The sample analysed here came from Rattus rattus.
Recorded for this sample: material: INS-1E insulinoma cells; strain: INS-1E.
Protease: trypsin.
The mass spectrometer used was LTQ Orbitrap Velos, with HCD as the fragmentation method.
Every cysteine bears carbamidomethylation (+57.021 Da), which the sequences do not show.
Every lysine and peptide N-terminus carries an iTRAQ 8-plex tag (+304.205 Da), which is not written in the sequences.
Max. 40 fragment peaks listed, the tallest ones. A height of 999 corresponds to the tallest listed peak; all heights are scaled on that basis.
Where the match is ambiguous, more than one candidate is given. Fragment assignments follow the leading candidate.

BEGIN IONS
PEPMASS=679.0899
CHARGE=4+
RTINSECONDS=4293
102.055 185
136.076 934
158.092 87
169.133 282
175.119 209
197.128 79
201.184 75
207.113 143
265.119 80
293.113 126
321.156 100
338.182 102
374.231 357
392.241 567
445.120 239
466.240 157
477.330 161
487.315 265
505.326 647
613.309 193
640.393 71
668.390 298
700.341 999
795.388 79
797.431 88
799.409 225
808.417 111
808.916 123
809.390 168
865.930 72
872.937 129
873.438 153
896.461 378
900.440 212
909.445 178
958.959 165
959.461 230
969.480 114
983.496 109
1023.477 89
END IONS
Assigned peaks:
m/z 700.341: y5
m/z 136.076: imm. Y
m/z 505.326: b2
m/z 392.241: b1
m/z 896.461: y7
m/z 668.390: b3
m/z 169.133: int(PV-CO)
m/z 487.315: b2-H2O
m/z 959.461: y16(2+) iso1
m/z 799.409: y6
m/z 900.440: b13-H2O(2+)
m/z 175.119: y1
m/z 613.309: y4
m/z 102.055: imm. E
m/z 909.445: b13(2+)
m/z 809.390: b11(2+)
m/z 958.959: y16(2+)
m/z 477.330: a2
m/z 466.240: y3
m/z 873.438: y14(2+) iso1
m/z 872.937: y14(2+)
m/z 293.113: int(YE)
m/z 808.916: y13(2+) iso1
m/z 969.480: b6
m/z 808.417: y13(2+)
m/z 983.496: y8
m/z 338.182: y2
m/z 321.156: y2-NH3
m/z 1023.477: y17(2+)
m/z 797.431: b4
m/z 158.092: y1-NH3
m/z 265.119: int(YE-CO)
m/z 197.128: int(PV)
m/z 865.930: b12(2+)
m/z 640.393: a3
Candidate: SIYEGDESFRELSPVSFQYR - 99%
Chemical formula: C115[13C]7H181N30[15N]O39
Precursor mass error: -1.2 ppm
Intensity explained: 90%
Bond coverage: 15 of 19
Precursor neutral mass: 2712.330 Da
Residues whose order the peaks leave open: G5-D6, S8-E11